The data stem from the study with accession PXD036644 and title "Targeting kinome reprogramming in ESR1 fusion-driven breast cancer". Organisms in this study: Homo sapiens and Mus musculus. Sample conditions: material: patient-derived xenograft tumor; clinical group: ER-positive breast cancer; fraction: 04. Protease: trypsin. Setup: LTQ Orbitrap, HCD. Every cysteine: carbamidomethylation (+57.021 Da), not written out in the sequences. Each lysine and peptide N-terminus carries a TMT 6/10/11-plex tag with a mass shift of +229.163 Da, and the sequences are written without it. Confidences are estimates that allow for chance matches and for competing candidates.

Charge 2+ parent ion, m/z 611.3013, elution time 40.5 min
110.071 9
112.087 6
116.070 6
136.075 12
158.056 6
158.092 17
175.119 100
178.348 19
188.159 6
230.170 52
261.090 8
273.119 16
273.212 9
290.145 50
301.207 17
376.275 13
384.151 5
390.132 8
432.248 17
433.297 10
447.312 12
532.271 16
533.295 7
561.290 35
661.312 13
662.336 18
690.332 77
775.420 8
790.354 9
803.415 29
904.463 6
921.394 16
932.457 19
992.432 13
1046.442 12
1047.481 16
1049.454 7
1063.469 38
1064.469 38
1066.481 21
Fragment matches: y1 175.119, y2 290.145, y4 532.271, y5 661.312, y6 790.354, y7 921.394, b1 301.207, b2 432.248, b3 561.290, b4 690.332, b5 803.415, b6 932.457, b7 1047.481, y1-NH3 158.092, y2-NH3 273.119, a1 273.212, a3 533.295, a4 662.336, a5 775.420, a6 904.463, internal ME 261.090, internal MEE 390.132, immonium R-NH3 112.087, tag ion 230.170
Possible identities:
1. AMEELEDR | 0.99
Monoisotopic mass: 1220.5910 Da | Matched intensity: 71% | Organism: Mus musculus | Precursor neutral mass: 1220.588 Da